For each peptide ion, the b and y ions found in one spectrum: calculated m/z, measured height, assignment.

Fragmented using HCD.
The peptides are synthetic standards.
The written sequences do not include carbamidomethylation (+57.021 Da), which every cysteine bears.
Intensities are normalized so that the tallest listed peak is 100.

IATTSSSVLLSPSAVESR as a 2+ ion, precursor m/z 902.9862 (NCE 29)
832.416,100 [y8]
1058.584,76 [y10]
945.500,58 [y9]
745.384,51 [y7]
1157.652,24 [y11]
1244.684,20 [y12]
1331.717,16 [y13]
1418.749,14 [y14]
262.151,6 [y2]
185.128,5 [b2]
747.388,5 [b8]
860.472,4 [b9]
387.224,3 [b4]
391.194,3 [y3]
648.331,3 [y6]

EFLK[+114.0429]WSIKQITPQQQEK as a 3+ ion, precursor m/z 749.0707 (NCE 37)
757.384,100 [y6]
858.432,42 [y7]
277.118,23 [b2]
532.273,17 [y4]
971.516,17 [y8]
147.113,15 [y1]
614.338,11 [y10 2+]
379.196,10 [y6 2+]
660.331,10 [y5]
1099.574,10 [y9]
404.214,9 [y3]
276.155,6 [y2]
1227.669,6 [y10]
807.436,5 [y13 2+]
857.470,3 [b13 2+]
905.452,3 [b6]
1427.785,3 [y12]
390.202,2 [b3]
550.291,2 [y9 2+]
632.340,2 [b4]

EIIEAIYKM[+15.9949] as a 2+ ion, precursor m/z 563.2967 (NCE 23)
770.375,100 [y6]
883.459,95 [y7]
641.333,86 [y5]
243.134,81 [b2]
457.212,75 [y3]
570.296,55 [y4]
442.233,54 [y7 2+]
166.053,39 [y1]
294.148,31 [y2]
556.298,21 [b5]
356.218,17 [b3]
669.382,16 [b6]
485.261,12 [b4]
832.445,9 [b7]
960.540,7 [b8]
385.691,4 [y6 2+]
498.775,2 [y8 2+]

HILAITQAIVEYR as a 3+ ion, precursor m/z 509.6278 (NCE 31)
566.293,100 [y4]
679.377,44 [y5]
467.225,38 [y3]
338.182,35 [y2]
750.414,35 [y6]
548.355,32 [b5]
435.271,25 [b4]
848.499,25 [b8]
175.119,22 [y1]
777.462,14 [b7]
251.150,12 [b2]
364.234,12 [b3]
649.403,11 [b6]
325.205,7 [b6 2+]
424.753,7 [b8 2+]
283.650,5 [y4 2+]
389.235,5 [b7 2+]
340.192,4 [y5 2+]
878.473,4 [y7]
961.583,3 [b9]
490.264,2 [y8 2+]

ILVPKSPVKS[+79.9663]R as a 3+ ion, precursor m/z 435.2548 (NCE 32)
227.175,100 [b2]
489.760,26 [y8 2+]
175.119,24 [y1]
753.365,14 [y6]
666.333,11 [y5]
539.294,6 [y9 2+]
978.513,4 [y8]
326.244,2 [b3]
342.117,2 [y2]
595.836,2 [y10 2+]

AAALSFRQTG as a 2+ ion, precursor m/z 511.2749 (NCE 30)
695.347,100 [y6]
214.119,52 [b3]
143.081,36 [b2]
879.468,32 [y8]
808.431,29 [y7]
608.315,23 [y5]
461.247,7 [y4]
327.203,5 [b4]
177.087,4 [y2]
845.463,4 [b8]
404.719,3 [y7 2+]
950.505,3 [y9]

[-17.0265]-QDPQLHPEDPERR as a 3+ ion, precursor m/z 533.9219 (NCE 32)
279.161,100 [y4 2+]
449.723,51 [y7 2+]
518.252,29 [y8 2+]
574.794,18 [y9 2+]
452.178,14 [b4]
1043.443,10 [b9]
557.315,9 [y4]
702.321,9 [b6]
175.119,7 [y1]
336.675,7 [y5 2+]
166.114,6 [y2 2+]
638.823,5 [y10 2+]
324.119,3 [b3]
331.220,3 [y2]
565.262,3 [b5]
687.350,3 [y11 2+]
898.438,3 [y7]
672.342,1 [y5]